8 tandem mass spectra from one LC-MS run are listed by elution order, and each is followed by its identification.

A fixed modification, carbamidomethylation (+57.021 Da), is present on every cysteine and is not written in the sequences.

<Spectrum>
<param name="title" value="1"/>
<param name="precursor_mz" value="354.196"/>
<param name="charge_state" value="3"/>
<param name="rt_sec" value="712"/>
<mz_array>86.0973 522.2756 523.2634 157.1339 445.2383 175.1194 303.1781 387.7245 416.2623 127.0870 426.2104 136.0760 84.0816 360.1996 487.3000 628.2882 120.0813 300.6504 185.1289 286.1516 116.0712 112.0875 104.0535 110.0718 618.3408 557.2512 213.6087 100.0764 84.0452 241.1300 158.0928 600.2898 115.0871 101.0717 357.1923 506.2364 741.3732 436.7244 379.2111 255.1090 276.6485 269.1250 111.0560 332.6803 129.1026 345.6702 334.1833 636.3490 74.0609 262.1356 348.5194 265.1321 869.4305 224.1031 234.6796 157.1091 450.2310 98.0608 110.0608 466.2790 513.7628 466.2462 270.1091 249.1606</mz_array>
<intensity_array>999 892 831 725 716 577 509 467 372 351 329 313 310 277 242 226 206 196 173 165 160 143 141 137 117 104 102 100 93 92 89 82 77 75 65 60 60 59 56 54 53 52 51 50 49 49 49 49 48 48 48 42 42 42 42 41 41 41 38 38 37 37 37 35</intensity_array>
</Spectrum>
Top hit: [+43.0058]-KDRMALQR
Match probability: 85%
Lower-ranked matches: another sequence or form (prob. 15%)
Taxon: Candidatus Nitrospira
Peaks accounted for:
| m/z | ion |
|---|---|
| 84.05 | imm(Q-17) |
| 84.08 | imm(K-17) |
| 86.10 | imm(L/I) |
| 101.07 | imm(Q) |
| 104.05 | imm(M) |
| 112.09 | imm(R-17) |
| 157.11 | y1-18 |
| 157.13 | AL-28 internal |
| 158.09 | y1-17 |
| 175.12 | y1 |
| 185.13 | AL internal |
| 213.61 | b3-17^2+ |
| 269.13 | b2-18 |
| 270.11 | b2-17 |
| 286.15 | y2-17 |
| 303.18 | y2 |
| 348.52 | p-17^3+ |
| 379.21 | y6-17^2+ |
| 387.72 | y6^2+ |
| 416.26 | y3 |
| 426.21 | b3-17 |
| 436.72 | y7-17^2+ |
| 445.24 | y7^2+ |
| 487.30 | y4 |
| 557.25 | b4-17 |
| 618.34 | y5 |
| 628.29 | b5-17 |
| 741.37 | b6-17 |
| 869.43 | b7-17 |

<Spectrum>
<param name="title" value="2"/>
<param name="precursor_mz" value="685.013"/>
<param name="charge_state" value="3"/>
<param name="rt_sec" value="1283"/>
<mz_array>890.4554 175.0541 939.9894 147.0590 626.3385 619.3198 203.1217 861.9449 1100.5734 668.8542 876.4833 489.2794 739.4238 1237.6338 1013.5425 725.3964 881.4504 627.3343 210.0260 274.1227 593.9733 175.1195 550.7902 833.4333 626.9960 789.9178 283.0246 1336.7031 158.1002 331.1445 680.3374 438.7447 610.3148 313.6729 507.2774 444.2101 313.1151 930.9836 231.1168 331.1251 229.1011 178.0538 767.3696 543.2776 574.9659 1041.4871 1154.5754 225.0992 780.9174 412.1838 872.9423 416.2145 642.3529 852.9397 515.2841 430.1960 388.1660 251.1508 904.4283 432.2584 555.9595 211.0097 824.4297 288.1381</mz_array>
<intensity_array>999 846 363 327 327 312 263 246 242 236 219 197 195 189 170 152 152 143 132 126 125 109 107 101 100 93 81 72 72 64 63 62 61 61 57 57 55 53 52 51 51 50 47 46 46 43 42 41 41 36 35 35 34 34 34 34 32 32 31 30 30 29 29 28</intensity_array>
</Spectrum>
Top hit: [+43.0058]-MVGGSEIVHSHHLHGGSIR
Match probability: 90%
Taxon: Candidatus Nitrospira
Peaks accounted for:
| m/z | ion |
|---|---|
| 147.06 | a1 |
| 175.05 | b1 |
| 175.12 | y1 |
| 225.10 | HS internal |
| 251.15 | HL internal |
| 274.12 | b2 |
| 313.67 | y6^2+ |
| 331.13 | GGSE internal |
| 331.14 | b3 |
| 388.17 | b4 |
| 432.26 | y4 |
| 438.74 | y8^2+ |
| 489.28 | y5 |
| 507.28 | y9^2+ |
| 550.79 | y10^2+ |
| 574.97 | y16^3+ |
| 593.97 | y17^3+ |
| 610.31 | y11-18^2+ |
| 619.32 | y11^2+ |
| 626.34 | y6 |
| 627.00 | y18^3+ |
| 627.33 | y18^3+ M+1 |
| 668.85 | y12^2+ |
| 725.40 | y13^2+ |
| 739.42 | y7 |
| 780.92 | y14-18^2+ |
| 789.92 | y14^2+ |
| 824.43 | y15-18^2+ |
| 833.43 | y15^2+ |
| 852.94 | y16-18^2+ |
| 861.94 | y16^2+ |
| 876.48 | y8 |
| 881.45 | y17-18^2+ |
| 890.46 | y17^2+ |
| 930.98 | y18-18^2+ |
| 939.99 | y18^2+ |
| 1013.54 | y9 |
| 1100.57 | y10 |
| 1237.63 | y11 |
| 1336.70 | y12 |

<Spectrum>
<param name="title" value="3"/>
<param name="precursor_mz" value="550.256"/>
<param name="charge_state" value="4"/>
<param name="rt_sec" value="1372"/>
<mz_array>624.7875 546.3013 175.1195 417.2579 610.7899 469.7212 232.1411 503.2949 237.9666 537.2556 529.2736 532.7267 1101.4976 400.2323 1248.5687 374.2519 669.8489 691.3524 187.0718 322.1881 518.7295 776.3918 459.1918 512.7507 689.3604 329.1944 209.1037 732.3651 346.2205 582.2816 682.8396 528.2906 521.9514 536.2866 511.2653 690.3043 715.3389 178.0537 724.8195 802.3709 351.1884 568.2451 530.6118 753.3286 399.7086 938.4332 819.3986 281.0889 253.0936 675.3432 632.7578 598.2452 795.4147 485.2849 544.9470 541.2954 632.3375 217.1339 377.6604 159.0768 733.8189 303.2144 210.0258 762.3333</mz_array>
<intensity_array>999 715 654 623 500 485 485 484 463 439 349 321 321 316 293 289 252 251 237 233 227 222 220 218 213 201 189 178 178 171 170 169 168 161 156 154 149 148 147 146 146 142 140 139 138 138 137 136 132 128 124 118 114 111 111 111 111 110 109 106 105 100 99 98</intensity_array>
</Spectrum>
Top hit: IAHDTERDYFMSGEEAK[+43.0058]R
Match probability: 90%
Taxon: Candidatus Nitrospira
Peaks accounted for:
| m/z | ion |
|---|---|
| 159.08 | GE-28 internal |
| 175.12 | y1 |
| 187.07 | GE internal |
| 209.10 | AH internal |
| 253.09 | HD internal |
| 322.19 | b3 |
| 329.19 | y2-17 |
| 346.22 | y2 |
| 400.23 | y3-17 |
| 417.26 | y3 |
| 469.72 | b8^2+ |
| 528.29 | y4-18 |
| 529.27 | y4-17 |
| 546.30 | y4 |
| 624.79 | b10^2+ |
| 675.34 | y5 |
| 690.30 | b11^2+ |
| 715.34 | y6-17 |
| 724.82 | b12-18^2+ |
| 732.37 | y6 |
| 733.82 | b12^2+ |
| 753.33 | b13-18^2+ |
| 762.33 | b13^2+ |
| 802.37 | y7-17 |
| 819.40 | y7 |
| 938.43 | b8 |
| 1101.50 | b9 |
| 1248.57 | b10 |

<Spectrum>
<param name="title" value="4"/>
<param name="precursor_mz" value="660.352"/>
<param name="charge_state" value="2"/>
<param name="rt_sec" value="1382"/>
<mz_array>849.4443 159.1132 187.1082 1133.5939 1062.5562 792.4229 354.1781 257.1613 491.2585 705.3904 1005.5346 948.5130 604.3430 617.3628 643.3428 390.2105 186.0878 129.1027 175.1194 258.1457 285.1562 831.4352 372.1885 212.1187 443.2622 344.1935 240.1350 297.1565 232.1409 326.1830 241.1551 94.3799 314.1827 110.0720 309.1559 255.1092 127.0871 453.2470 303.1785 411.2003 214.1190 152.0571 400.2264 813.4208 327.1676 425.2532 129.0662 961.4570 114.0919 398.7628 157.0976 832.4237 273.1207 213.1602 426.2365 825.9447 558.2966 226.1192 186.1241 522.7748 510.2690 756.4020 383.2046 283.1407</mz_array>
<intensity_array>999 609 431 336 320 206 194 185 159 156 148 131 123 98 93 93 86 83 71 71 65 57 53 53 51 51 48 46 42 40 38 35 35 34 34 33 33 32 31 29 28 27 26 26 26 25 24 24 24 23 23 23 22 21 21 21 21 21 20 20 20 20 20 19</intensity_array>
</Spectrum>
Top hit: SVAGGVGSTLTSAGR
Match probability: 99%
Taxon: Candidatus Nitrospira; Specificity: one end was not made by the enzyme
Peaks accounted for:
| m/z | ion |
|---|---|
| 129.07 | AG internal |
| 129.10 | GV-28 internal |
| 157.10 | GV internal |
| 159.11 | a2 |
| 175.12 | y1 |
| 186.09 | AGG internal |
| 187.11 | b2 |
| 214.12 | GGV internal |
| 232.14 | y2 |
| 240.14 | b3-18 |
| 258.15 | b3 |
| 285.16 | VAGG internal |
| 297.16 | b4-18 |
| 303.18 | y3 |
| 344.19 | y7-18^2+ |
| 354.18 | b5-18 |
| 372.19 | b5 |
| 390.21 | y4 |
| 453.25 | b6-18 |
| 491.26 | y5 |
| 510.27 | b7-18 |
| 522.77 | y12-18^2+ |
| 558.30 | y13-18^2+ |
| 604.34 | y6 |
| 705.39 | y7 |
| 792.42 | y8 |
| 831.44 | y9-18 |
| 832.42 | y9-17 |
| 849.44 | y9 |
| 948.51 | y10 |
| 1005.53 | y11 |
| 1062.56 | y12 |
| 1133.59 | y13 |

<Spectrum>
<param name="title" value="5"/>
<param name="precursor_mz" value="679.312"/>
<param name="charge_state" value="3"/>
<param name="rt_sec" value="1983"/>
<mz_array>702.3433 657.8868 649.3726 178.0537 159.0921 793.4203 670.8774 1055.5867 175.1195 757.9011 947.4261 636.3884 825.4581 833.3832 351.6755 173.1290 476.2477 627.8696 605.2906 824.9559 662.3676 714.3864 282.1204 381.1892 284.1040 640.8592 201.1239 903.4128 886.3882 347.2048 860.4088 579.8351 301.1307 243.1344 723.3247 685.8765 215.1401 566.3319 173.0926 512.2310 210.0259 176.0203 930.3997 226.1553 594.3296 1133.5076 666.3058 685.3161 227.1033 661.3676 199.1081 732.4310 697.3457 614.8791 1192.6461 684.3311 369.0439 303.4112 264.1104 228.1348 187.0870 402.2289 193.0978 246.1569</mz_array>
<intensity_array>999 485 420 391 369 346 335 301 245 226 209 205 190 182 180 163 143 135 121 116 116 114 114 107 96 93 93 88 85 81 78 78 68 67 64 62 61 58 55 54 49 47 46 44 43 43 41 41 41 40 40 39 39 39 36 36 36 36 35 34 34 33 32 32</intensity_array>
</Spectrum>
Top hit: GSHVMK[+43.0058]GYWNMPEETAR
Match probability: 90%
Taxon: Candidatus Nitrospira
Peaks accounted for:
| m/z | ion |
|---|---|
| 159.09 | imm(W) |
| 175.12 | y1 |
| 246.16 | y2 |
| 264.11 | b3-18 |
| 282.12 | b3 |
| 347.20 | y3 |
| 351.68 | y6^2+ |
| 381.19 | b4 |
| 476.25 | y4 |
| 512.23 | b5 |
| 605.29 | y5 |
| 666.31 | b6-17 |
| 684.33 | y6-18 |
| 685.32 | y6-17 |
| 702.34 | y6 |
| 723.32 | b7-17 |
| 833.38 | y7 |
| 886.39 | b8-17 |
| 903.41 | b8 |
| 930.40 | y8-17 |
| 947.43 | y8 |
| 1133.51 | y9 |

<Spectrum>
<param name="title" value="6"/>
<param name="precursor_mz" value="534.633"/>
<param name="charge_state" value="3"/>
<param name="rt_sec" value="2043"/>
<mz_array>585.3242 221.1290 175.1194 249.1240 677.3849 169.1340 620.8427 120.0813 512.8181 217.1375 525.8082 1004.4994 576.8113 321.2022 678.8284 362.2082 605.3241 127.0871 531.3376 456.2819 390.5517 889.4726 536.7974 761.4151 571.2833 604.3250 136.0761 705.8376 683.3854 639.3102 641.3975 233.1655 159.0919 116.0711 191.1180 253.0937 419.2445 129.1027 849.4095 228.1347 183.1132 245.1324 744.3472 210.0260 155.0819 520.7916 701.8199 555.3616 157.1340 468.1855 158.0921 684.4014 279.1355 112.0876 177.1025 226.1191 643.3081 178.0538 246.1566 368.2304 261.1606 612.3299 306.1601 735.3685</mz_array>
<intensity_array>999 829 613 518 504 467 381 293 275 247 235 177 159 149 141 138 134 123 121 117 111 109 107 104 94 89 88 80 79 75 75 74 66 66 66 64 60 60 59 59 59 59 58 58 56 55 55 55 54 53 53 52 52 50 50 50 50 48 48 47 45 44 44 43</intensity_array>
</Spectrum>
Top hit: TFLAPGANALDTVRR
Match probability: 90%
Taxon: Candidatus Nitrospira; Specificity: one end was not made by the enzyme
Peaks accounted for:
| m/z | ion |
|---|---|
| 112.09 | imm(R-17) |
| 120.08 | imm(F) |
| 127.09 | PG-28 internal |
| 155.08 | PG internal |
| 158.09 | y1-17 |
| 175.12 | y1 |
| 221.13 | a2 |
| 226.12 | APG internal |
| 233.17 | FL-28 internal |
| 249.12 | b2 |
| 261.16 | FL internal |
| 362.21 | b3 |
| 531.34 | y4 |
| 536.80 | y10^2+ |
| 576.81 | y11-17^2+ |
| 585.32 | y11^2+ |
| 612.33 | y12-17^2+ |
| 620.84 | y12^2+ |
| 677.38 | y13^2+ |

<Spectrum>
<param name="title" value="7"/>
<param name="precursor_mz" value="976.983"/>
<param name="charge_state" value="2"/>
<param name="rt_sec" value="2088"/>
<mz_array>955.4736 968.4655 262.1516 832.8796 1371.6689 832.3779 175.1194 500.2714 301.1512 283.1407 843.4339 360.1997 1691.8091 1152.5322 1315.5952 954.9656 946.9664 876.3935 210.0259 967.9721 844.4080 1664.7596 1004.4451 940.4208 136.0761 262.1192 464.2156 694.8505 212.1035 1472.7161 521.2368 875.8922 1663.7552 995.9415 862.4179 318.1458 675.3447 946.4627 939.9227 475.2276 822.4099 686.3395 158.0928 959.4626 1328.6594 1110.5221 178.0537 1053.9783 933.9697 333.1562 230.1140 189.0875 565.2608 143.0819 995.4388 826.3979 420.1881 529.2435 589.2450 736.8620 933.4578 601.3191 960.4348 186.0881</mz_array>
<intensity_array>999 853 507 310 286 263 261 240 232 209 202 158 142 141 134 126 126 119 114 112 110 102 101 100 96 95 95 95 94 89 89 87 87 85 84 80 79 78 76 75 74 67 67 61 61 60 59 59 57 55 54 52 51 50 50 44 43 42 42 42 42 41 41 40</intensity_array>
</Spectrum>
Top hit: [+43.0058]-VSAYTPYERPQNIESR
Match probability: 85%
Lower-ranked matches: another sequence or form (prob. 15%)
Taxon: Candidatus Nitrospira
Peaks accounted for:
| m/z | ion |
|---|---|
| 136.08 | imm(Y) |
| 143.08 | b1 |
| 158.09 | y1-17 |
| 175.12 | y1 |
| 212.10 | b2-18 |
| 230.11 | b2 |
| 262.15 | y2 |
| 283.14 | b3-18 |
| 301.15 | b3 |
| 464.22 | b4 |
| 500.27 | y8^2+ |
| 565.26 | b5 |
| 686.34 | y11-17^2+ |
| 694.85 | y11^2+ |
| 736.86 | y12-17^2+ |
| 843.43 | y7 |
| 862.42 | y14^2+ |
| 967.97 | p-18^2+ |
| 968.47 | p-17^2+ |
| 1110.52 | b9 |
| 1371.67 | y11-17 |
| 1472.72 | y12-17 |
| 1691.81 | b14 |

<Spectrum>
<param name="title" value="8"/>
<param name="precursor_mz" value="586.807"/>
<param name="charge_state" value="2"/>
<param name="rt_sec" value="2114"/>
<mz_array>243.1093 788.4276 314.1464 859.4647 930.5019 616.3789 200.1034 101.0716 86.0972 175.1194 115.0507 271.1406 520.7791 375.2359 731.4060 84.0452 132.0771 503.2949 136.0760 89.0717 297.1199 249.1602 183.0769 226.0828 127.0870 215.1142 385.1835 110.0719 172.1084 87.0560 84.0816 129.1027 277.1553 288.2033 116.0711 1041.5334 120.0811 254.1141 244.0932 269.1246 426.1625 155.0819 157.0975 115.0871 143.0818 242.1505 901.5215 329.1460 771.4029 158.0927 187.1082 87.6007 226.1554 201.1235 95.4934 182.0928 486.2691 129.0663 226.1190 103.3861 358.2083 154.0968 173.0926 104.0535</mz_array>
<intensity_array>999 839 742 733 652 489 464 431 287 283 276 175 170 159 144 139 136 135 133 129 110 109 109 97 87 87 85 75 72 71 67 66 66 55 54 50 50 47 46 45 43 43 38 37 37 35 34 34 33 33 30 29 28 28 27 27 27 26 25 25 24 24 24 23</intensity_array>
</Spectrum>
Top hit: [+43.0058]-AQAAGDLQSLR
Match probability: 90%
Taxon: Candidatus Nitrospira
Peaks accounted for:
| m/z | ion |
|---|---|
| 84.05 | imm(Q-17) |
| 86.10 | imm(L/I) |
| 87.06 | a1 |
| 101.07 | imm(Q) |
| 115.05 | b1 |
| 115.09 | AA-28 internal |
| 129.07 | AG internal |
| 143.08 | AA internal |
| 158.09 | y1-17 |
| 172.11 | QA-28 internal |
| 175.12 | y1 |
| 200.10 | QA internal |
| 201.12 | SL internal |
| 215.11 | a2 |
| 226.08 | b2-17 |
| 242.15 | LQ internal |
| 243.11 | b2 |
| 244.09 | AGD internal |
| 271.14 | QAA internal |
| 288.20 | y2 |
| 297.12 | b3-17 |
| 314.15 | b3 |
| 358.21 | y3-17 |
| 375.24 | y3 |
| 385.18 | b4 |
| 486.27 | y4-17 |
| 503.29 | y4 |
| 520.78 | y10-18^2+ |
| 616.38 | y5 |
| 731.41 | y6 |
| 771.40 | y7-17 |
| 788.43 | y7 |
| 859.46 | y8 |
| 930.50 | y9 |
| 1041.53 | y10-17 |

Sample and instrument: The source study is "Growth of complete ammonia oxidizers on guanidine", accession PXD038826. The sample was obtained from Candidatus Nitrospira inopinata. enzyme=trypsin. Acquisition details: instrument Q Exactive HF, fragmentation HCD.